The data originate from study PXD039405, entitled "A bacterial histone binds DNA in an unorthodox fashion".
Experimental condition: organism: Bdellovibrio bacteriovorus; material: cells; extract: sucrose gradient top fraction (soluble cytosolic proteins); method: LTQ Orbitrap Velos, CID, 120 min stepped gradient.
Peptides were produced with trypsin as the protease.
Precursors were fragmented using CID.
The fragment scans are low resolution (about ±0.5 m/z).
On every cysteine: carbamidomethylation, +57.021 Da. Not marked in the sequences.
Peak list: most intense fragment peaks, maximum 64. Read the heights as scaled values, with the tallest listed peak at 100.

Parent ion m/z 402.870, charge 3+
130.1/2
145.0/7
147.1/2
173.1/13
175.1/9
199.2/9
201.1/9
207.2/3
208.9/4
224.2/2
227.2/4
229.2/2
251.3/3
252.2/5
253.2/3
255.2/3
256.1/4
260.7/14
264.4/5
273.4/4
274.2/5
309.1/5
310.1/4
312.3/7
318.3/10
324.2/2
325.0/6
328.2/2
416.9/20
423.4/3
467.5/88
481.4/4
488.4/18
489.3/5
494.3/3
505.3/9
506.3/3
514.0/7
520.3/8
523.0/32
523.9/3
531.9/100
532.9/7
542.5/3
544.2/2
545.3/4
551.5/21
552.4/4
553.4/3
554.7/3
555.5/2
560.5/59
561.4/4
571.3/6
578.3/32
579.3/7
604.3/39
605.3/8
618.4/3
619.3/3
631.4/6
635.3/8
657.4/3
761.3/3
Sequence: SGETASEELRK
Match confidence: 99%
Other candidates: none in contention
PTMs: none
Calculated monoisotopic mass: 1205.5888 Da
Matched intensity: 45%
Cleavages seen: 7 of 10
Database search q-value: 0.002
Protein's organism: Bdellovibrio bacteriovorus
Neutral mass: 1205.588 Da
Residues the ladder does not order: S6-E7, E8-R10
Ion assignments: {"145.0": "b2", "147.1": "y1", "274.2": "b3", "416.9": "y7²⁺", "467.5": "y8²⁺", "531.9": "y9²⁺", "545.3": "y4", "551.5": "y10-H2O²⁺", "560.5": "y10²⁺", "761.3": "y6"}